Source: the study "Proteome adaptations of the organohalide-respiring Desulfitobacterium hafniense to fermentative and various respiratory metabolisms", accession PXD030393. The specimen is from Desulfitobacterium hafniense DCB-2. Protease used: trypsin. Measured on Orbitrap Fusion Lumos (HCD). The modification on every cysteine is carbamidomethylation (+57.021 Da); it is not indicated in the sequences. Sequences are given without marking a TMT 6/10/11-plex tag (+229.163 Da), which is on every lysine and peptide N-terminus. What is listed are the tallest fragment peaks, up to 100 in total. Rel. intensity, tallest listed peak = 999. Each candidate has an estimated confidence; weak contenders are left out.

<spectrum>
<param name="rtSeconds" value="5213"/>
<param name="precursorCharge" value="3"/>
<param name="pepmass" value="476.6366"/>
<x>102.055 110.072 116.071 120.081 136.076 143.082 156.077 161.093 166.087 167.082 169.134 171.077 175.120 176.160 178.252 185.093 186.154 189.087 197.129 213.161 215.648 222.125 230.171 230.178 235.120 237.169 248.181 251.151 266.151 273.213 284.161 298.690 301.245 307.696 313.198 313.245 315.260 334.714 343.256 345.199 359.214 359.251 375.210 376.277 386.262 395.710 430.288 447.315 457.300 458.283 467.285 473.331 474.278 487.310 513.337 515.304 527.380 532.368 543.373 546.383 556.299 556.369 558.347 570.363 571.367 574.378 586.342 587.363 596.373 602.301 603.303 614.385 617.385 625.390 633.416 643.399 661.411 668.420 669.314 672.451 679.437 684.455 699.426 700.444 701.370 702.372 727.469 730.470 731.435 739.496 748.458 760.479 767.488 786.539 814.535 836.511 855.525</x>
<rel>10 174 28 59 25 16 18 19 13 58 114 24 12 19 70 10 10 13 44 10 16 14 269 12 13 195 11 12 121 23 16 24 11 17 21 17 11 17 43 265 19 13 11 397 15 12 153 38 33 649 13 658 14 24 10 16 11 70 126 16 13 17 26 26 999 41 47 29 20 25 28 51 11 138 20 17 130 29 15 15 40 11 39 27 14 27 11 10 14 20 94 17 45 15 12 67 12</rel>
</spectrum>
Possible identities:
1. DIIPVSTPK (almost certain)
PTMs: only the fixed ones; Theoretical neutral mass: 1426.8801 Da; Backbone bonds with an ion: 8 of 8; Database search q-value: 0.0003; Protein: Chromosomal replication initiator protein DnaA (dnaA, B8FXW6); Position in protein: 345-353; Species: Desulfitobacterium hafniense
Annotation: 376.277 [y1]; 473.331 [y2]; 237.169 [y2++]; 574.378 [y3]; 661.411 [y4]; 760.479 [y5]; 345.199 [b1]; 458.283 [b2]; 571.367 [b3]; 668.420 [b4]; 767.488 [b5]; 359.251 [y1-NH3]; 556.369 [y3-H2O]; 643.399 [y4-H2O]; 836.511 [b6-H2O]; 430.288 [a2]; 543.373 [a3]; 739.496 [a5]; 161.093 [internal ST-CO]; 169.134 [internal PV-CO]; 171.077 [internal ST-H2O]; 189.087 [internal ST]; 197.129 [internal PV]; 266.151 [internal PVS-H2O]; 284.161 [internal PVS]; 230.171 [intact tag]